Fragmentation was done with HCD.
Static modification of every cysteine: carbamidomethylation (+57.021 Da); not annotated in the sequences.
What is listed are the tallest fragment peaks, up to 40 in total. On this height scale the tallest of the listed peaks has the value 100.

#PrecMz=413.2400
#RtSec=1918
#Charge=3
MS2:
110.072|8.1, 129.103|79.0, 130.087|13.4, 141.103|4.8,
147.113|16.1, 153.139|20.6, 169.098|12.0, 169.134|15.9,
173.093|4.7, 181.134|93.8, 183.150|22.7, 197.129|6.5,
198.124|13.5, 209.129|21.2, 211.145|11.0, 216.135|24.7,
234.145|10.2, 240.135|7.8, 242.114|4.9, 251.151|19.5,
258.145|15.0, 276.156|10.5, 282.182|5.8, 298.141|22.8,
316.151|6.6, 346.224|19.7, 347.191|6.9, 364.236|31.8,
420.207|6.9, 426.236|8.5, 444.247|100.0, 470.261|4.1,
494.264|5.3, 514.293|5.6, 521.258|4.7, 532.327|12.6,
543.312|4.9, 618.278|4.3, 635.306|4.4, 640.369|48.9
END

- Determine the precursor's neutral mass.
  The value is 1236.698 Da, the product of (m/z − 1.00728) and 3.

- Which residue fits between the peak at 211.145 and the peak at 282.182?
  For a gap of 71.037, the match is alanine (A), with residue mass 71.037.

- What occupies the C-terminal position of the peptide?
  Lysine (K).

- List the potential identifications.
  - PLATSKPVPAEK (probable)

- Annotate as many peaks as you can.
  y(1)-H2O: 129.103
y(1)-NH3: 130.087
y(1): 147.113
a(2): 183.150
b(2): 211.145
y(2)-H2O: 258.145
y(2): 276.156
b(3): 282.182
int PAE: 298.141
y(3): 347.191
y(4)-H2O: 426.236
y(4): 444.247
b(5): 470.261
int PVPAE: 494.264
y(10) 2+: 514.293
y(5): 543.312
y(6): 640.369

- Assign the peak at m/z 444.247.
  m/z 444.247: y(4), the last 4 residues (PAEK), charge 1+.

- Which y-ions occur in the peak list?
  y1, y2, y3, y4, y5, y6 and y10.